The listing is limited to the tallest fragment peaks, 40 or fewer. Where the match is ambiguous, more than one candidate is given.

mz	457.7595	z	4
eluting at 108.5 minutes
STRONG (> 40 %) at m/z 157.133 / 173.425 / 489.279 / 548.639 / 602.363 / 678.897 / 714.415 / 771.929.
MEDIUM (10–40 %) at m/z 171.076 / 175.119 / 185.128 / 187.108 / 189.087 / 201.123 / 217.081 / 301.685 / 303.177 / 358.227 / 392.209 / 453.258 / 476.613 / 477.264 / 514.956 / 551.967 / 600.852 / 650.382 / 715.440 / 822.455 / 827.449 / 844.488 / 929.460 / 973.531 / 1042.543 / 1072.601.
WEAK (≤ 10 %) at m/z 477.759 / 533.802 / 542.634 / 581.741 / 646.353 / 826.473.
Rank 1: ALTDAGVKVEELLK(cm)QR
Match confidence: 75%
Observed mass: 1827.009 Da
Ions assigned:
m/z 175.119: y1
m/z 303.177: y2
m/z 489.279: y3
m/z 602.363: y4
m/z 301.685: y4^2+
m/z 715.440: y5
m/z 358.227: y5^2+
m/z 844.488: y6
m/z 973.531: y7
m/z 1072.601: y8
m/z 600.852: y9^2+
m/z 650.382: y10^2+
m/z 678.897: y11^2+
m/z 714.415: y12^2+
m/z 476.613: y12^3+
m/z 771.929: y13^2+
m/z 514.956: y13^3+
m/z 822.455: y14^2+
m/z 548.639: y14^3+
m/z 185.128: b2
m/z 827.449: b15^2+
m/z 826.473: y6-H2O
m/z 157.133: a2
m/z 453.258: prec-H2O^4+
m/z 189.087: int. TD-CO
m/z 217.081: int. TD

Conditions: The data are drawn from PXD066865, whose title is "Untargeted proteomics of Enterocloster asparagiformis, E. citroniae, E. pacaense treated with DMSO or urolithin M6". The sample: material: cell lysate; treatment: vehicle (DMSO); time: 4 h. Protein cleavage by trypsin. The mass spectrometer used for acquisition was Orbitrap Fusion.